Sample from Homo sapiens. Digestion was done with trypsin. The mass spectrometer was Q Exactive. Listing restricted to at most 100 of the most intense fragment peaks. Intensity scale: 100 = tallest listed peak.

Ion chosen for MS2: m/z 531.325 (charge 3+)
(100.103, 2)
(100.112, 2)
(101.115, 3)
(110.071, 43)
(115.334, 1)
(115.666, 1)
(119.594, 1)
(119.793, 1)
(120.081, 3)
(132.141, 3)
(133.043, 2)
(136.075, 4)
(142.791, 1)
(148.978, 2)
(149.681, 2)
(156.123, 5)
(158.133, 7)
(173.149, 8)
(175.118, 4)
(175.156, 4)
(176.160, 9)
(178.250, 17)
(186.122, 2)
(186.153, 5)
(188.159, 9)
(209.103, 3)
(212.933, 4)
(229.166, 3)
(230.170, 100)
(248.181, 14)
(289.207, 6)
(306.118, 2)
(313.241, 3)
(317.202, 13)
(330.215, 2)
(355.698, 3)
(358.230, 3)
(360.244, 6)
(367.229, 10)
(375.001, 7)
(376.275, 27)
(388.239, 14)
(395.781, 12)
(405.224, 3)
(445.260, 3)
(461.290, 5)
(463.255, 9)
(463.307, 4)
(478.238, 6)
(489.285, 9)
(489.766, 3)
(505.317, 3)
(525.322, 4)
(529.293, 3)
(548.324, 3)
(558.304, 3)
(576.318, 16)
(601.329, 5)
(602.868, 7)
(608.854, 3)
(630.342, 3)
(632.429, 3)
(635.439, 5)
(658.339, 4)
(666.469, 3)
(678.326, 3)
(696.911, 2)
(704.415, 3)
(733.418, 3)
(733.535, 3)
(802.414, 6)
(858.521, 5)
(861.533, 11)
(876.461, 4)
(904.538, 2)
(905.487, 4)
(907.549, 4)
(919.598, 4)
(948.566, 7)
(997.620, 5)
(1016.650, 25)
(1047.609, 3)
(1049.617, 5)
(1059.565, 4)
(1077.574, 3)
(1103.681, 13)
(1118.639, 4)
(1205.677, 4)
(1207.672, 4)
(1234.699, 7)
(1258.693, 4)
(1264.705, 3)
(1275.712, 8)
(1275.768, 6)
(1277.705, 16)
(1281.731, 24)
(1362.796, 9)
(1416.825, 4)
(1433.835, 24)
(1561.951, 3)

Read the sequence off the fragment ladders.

In neutral form, the 3+ precursor at m/z 531.325 has a mass of 1590.953 Da.

For the y series, read from the C-terminus and start from water plus a proton (19.018):
y1 376.275: +357.257 = K(+229.16)
y2 733.535: +357.260 = K(+229.16)
y? 919.598: +186.063 = possibly W, or A + D, or E + G
y? 1016.650: +97.052 = P
y? 1103.681: +87.031 = S
y? 1275.768: +172.087 = possibly A + T
From: last y ion; to: whole peptide (MH+); difference: 316.19 = S with the terminal +229.16

From the N-terminus, the b series, with one proton (1.007) as its origin:
b1 317.202: +316.195 = S with the terminal +229.16
b2 388.239: +71.037 = A
b3 489.285: +101.046 = T
b4 576.318: +87.033 = S
b6 802.414: +226.096 = possibly E + P
The whole peptide (MH+ - H2O) lies 771.54 above the last b ion, matching a stretch that the mass alone does not identify

Across the two ladders, b 802.414 to the complement of y 919.598: 129.04 = E
Across the two ladders, b 802.414 to the complement of y 733.535: 57.02 = G

Assigned peptide [+229.1629]-SATSPEGK[+229.1629]K[+229.1629], theoretical mass 1590.955 Da.

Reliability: near certain
Fragment annotation: 230.170 is intact tag; 289.207 is a(1); 317.202 is b(1); 360.244 is a(2); 376.275 is y(1); 388.239 is b(2); 395.781 is y(3)^2+; 461.290 is a(3); 489.285 is b(3); 525.322 is p-H2O^3+; 548.324 is a(4); 558.304 is b(4)-H2O; 576.318 is b(4); 602.868 is y(7)^2+; 608.854 is b(8)^2+; 733.535 is y(2); 802.414 is b(6); 919.598 is y(4); 1016.650 is y(5); 1103.681 is y(6); 1275.768 is y(8)